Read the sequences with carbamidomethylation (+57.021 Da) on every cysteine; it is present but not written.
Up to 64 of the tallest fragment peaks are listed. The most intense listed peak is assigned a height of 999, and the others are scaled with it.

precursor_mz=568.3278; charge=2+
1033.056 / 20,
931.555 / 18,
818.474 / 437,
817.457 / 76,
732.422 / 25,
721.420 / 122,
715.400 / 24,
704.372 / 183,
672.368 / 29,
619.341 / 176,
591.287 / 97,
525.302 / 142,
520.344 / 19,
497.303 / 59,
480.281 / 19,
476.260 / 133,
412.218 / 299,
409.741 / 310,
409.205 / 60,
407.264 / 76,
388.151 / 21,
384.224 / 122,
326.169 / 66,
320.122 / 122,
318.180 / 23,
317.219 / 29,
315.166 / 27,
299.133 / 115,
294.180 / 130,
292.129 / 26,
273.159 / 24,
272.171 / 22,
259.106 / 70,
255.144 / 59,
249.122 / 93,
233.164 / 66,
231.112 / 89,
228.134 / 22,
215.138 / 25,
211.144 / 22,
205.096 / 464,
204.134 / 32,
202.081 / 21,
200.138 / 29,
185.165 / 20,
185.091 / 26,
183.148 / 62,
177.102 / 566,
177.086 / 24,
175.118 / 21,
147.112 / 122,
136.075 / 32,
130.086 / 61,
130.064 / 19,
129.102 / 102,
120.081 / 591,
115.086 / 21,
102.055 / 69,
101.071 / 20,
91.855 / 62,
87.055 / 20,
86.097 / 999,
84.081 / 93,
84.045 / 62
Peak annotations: 147.112 y1 +K, 294.180 y2 +F, 407.264 y3 +I, 520.344 y4 +I, 721.420 y6 +SN, 818.474 y7 +P, 409.741 y7^2, 931.555 y8 +L, 205.096 b2 +GF, 318.180 b3 +L, 129.102 y1-H2O, 130.086 y1-NH3, 177.102 a2, 183.148 int. LP-CO, 185.091 int. PS, 200.138 int. NI-CO, 202.081 int. SN, 211.144 int. LP, 228.134 int. NI, 299.133 int. PSN, 315.166 int. SNI, 412.218 int. LPSN, 525.302 int. PSNII, 672.368 int. PSNIIF, 84.081 immonium K-NH3, 86.097 immonium L/I, 87.055 immonium N, 120.081 immonium F
Proposed peptide: GFLPSNIIFK, 0.99
Calculated mass: 1134.6437 Da
Matched intensity: 70%
Cleavages seen: 7 of 9
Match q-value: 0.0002
From protein: Iron transporter SMF3 (SMF3, Q12078)
Taxon: Saccharomyces cerevisiae
Observed mass: 1134.641 Da
Order not fixed by the main ion series: G1-F2, S5-N6

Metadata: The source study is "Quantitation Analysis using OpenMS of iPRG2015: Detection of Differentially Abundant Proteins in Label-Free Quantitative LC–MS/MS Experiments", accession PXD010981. The sample is from Saccharomyces cerevisiae. Conditions of this sample: strain: S288c (ATCC 204508); material: tryptic digest of whole cells with spiked-in protein digests; spike-in mixture: sample 1. The peptides result from digestion with trypsin. Fragmentation by HCD; spectra measured on Q Exactive.